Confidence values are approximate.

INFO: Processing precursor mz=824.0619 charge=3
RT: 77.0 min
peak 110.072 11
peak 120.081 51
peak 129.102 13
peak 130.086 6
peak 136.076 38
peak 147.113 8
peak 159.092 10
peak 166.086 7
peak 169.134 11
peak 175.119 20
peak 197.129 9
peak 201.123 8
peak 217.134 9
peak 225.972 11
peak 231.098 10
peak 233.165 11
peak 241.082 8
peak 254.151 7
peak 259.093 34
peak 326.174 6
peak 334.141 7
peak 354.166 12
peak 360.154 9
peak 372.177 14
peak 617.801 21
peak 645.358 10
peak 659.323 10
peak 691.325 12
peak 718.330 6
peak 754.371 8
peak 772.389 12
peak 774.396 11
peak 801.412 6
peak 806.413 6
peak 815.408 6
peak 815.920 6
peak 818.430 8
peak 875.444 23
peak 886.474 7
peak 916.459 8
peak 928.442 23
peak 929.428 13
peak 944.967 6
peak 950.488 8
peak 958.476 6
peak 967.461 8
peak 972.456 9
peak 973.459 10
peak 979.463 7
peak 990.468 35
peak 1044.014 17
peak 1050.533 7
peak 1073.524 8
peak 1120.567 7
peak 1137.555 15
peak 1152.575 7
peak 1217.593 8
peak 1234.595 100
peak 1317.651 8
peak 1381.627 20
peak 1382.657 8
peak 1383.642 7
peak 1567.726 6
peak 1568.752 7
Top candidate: EEIFGPVMSVM[Oxidation]PFDTEEEVLR
Confidence: highly likely, 90%
Elemental formula: C109H168N24O37S2 | Matched intensity: 60% | Cleavages seen: 12 of 20 | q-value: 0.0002 | Neutral mass: 2469.164 Da
Peak assignments:
m/z 1234.60: y10
m/z 120.08: F immonium
m/z 990.47: b9
m/z 259.09: b2
m/z 875.44: y7
m/z 617.80: y10 2+
m/z 175.12: y1
m/z 1381.63: y11
m/z 1137.56: y9
m/z 372.18: b3
m/z 691.33: y11 2+
m/z 772.39: b7
m/z 354.17: b3-H2O
m/z 169.13: internal PV-CO
m/z 774.40: y6
m/z 231.10: a2
m/z 645.36: y5
m/z 973.46: y8-NH3
m/z 659.32: y11-CH4SO 2+
m/z 972.46: b9-H2O
m/z 197.13: internal PV
m/z 360.15: internal PFD
m/z 754.37: b7-H2O
m/z 967.46: y17-H2O 2+
m/z 241.08: b2-H2O
m/z 254.15: internal GPV
m/z 334.14: internal SVM[Oxidation]
m/z 1567.73: y13

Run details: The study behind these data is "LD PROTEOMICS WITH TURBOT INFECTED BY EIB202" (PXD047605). This sample is of Scophthalmus maximus origin. Sample conditions: material: liver lipid droplets; time: 48 hours post-injection; treatment: PBS injection (control). Proteins were subjected to digestion with trypsin. Acquired on Q Exactive HF with HCD.